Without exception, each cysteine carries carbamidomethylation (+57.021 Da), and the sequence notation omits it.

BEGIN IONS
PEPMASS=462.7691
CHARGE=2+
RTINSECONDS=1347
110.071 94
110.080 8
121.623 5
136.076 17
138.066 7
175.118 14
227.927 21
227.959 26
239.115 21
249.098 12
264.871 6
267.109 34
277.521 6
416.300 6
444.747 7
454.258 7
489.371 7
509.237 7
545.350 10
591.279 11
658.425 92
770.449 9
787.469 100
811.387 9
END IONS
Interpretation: HELEKIR
Confidence: firm, 99%
Elemental formula: C40H69N13O12
Monoisotopic mass: 923.5189 Da
Share of listed intensity explained: 76%
Cleavages seen: 5 of 6
Specificity: one end was not made by the enzyme
Residues whose order the peaks leave open: K5-I6
Assigned peaks: [(175.118, "y1"), (416.300, "y3"), (545.350, "y4"), (658.425, "y5"), (787.469, "y6"), (267.109, "b2"), (509.237, "b4"), (770.449, "y6-NH3"), (249.098, "b2-H2O"), (239.115, "a2"), (454.258, "prec-NH3++"), (110.071, "imm(H)")]

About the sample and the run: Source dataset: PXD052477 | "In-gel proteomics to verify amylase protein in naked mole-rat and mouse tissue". Organisms in this study: Mus musculus and Heterocephalus glaber. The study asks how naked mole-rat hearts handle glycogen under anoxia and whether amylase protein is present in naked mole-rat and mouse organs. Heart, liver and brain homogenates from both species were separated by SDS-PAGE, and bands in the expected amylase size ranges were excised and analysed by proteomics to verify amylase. The proteins were cleaved with trypsin. Spectra from Orbitrap Exploris 480, fragmentation method HCD.